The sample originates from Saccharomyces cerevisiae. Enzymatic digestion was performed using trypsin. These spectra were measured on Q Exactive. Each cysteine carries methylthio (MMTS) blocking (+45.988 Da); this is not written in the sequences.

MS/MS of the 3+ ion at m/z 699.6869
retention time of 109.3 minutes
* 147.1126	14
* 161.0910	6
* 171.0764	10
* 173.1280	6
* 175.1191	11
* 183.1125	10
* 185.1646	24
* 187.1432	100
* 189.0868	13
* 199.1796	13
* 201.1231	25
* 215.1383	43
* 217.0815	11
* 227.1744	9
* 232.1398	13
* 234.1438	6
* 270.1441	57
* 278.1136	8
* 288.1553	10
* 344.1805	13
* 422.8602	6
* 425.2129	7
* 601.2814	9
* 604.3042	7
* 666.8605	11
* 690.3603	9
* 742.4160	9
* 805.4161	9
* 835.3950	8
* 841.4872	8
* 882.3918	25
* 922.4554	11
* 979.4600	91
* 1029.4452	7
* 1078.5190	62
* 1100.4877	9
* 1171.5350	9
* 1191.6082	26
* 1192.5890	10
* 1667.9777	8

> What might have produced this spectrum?
TSVLSETSTLVGSSSHVYSR
Probability correct: 99%

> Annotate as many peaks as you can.
y1 = 175.1191, y3 = 425.2129, y7 = 835.3950, y9 = 979.4600, y10 = 1078.5190, y11 = 1191.6082, y13++ = 690.3603, b2 = 189.0868, b3 = 288.1553, b2-H2O = 171.0764, b3-H2O = 270.1441, a2 = 161.0910, LS-CO internal = 173.1280, LS-H2O internal = 183.1125, TL-CO internal = 187.1432, LS internal = 201.1231, TL internal = 215.1383, SE internal = 217.0815